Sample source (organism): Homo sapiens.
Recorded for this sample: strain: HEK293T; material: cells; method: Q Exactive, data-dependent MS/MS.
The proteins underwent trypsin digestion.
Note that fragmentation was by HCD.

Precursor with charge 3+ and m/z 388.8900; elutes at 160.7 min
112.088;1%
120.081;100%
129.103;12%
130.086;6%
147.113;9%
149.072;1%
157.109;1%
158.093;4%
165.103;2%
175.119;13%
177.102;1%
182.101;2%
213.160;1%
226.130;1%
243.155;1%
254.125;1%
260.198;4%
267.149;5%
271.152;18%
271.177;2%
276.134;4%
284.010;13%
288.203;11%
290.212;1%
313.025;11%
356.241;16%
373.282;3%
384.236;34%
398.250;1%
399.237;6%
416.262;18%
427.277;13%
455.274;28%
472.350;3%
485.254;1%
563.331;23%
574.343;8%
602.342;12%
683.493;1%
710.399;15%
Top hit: RNLAFFQLR
ID confidence: probable
Mods: none; Elemental formula: C54H85N17O12; Bonds covered: 7 of 8; From protein: Inhibitor of nuclear factor kappa-B kinase subunit beta (IKBKB, O14920); Residues: 419-427; Precursor neutral mass: 1163.648 Da; Order not shown by the fragments: R1-N2
Peak assignments:
imm(R-NH3)	112.088
imm(F)	120.081
y1-H2O	157.109
y1-NH3	158.093
y1	175.119
a2	243.155
b2-NH3	254.125
b2	271.152
y2-NH3	271.177
int FQ	276.134
y2	288.203
a3	356.241
b3	384.236
y3-H2O	398.250
y3-NH3	399.237
y3	416.262
a4	427.277
b4	455.274
y4	563.331
b5	602.342
y5	710.399